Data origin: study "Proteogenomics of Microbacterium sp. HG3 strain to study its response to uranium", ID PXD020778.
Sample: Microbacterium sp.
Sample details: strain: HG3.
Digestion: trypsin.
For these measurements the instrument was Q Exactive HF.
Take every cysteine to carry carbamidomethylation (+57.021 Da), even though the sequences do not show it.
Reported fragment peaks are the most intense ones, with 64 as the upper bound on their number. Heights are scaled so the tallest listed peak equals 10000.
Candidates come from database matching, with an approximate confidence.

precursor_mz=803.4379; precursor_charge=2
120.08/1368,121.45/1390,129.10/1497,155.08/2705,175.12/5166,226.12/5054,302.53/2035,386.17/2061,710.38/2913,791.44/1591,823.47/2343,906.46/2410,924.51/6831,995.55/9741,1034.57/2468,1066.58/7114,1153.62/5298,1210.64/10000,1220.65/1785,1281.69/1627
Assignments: [(1210.64, "y12"), (995.55, "y9"), (1066.58, "y10"), (924.51, "y8"), (1153.62, "y11"), (175.12, "y1"), (226.12, "AGP internal"), (710.38, "y6"), (155.08, "GP internal"), (823.47, "y7"), (1281.69, "y13")]
Top candidate: VAGPAGSAATLSTAYLR (99%)
Mods: none | Chemical formula: C70H116N20O23 | Order not shown by the fragments: V1-P4, S12-L16